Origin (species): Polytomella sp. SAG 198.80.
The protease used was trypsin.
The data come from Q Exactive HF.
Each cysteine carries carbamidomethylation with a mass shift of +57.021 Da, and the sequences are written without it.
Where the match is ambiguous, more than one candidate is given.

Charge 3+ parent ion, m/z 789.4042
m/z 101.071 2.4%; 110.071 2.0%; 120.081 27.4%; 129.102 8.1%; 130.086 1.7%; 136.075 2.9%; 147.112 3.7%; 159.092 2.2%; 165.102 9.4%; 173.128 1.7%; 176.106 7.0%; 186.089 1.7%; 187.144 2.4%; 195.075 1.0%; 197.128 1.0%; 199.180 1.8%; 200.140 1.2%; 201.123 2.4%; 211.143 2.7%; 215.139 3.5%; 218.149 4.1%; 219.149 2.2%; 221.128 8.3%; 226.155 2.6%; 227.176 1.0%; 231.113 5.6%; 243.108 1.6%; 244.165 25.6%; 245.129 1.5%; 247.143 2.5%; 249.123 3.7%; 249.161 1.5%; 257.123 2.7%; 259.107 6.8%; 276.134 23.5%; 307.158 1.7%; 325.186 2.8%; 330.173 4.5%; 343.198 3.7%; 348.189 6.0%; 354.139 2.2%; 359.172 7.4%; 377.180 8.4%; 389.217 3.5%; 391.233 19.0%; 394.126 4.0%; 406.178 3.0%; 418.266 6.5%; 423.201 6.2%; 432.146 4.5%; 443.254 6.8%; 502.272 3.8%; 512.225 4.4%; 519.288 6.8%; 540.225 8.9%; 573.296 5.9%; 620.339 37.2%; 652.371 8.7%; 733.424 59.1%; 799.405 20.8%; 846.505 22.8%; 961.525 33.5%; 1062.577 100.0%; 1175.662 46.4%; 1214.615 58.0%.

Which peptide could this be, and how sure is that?
FTQQNWEEKLTDILTQFPK
Chance of being right: 99%

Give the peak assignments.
[(101.071, "immonium Q"), (120.081, "immonium F"), (129.102, "y1-H2O+"), (130.086, "y1-NH3+"), (147.112, "y1+"), (159.092, "immonium W"), (187.144, "internal LT-CO"), (197.128, "internal LT-H2O"), (199.180, "internal IL-CO"), (215.139, "internal LT"), (221.128, "a2+"), (226.155, "y2-H2O+"), (227.176, "internal IL"), (231.113, "b2-H2O+"), (243.108, "internal QN"), (244.165, "y2+"), (245.129, "internal FP"), (249.123, "b2+"), (257.123, "internal QQ"), (276.134, "internal QF"), (325.186, "internal LTQ-H2O"), (343.198, "internal LTQ"), (359.172, "b3-H2O+"), (377.180, "b3+"), (391.233, "y3+"), (519.288, "y4+"), (620.339, "y5+"), (733.424, "y6+"), (846.505, "y7+"), (961.525, "y8+"), (1062.577, "y9+"), (1175.662, "y10+")]

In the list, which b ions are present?
b2 and b3.

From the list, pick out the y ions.
y1, y2, y3, y4, y5, y6, y7, y8, y9 and y10.

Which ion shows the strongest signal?
Ion y9+ is the peak at m/z 1062.577: the last 9 residues (TDILTQFPK), charge 1+.

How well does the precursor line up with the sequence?
By calculation the m/z is 789.4057, which means an error of -2.0 ppm.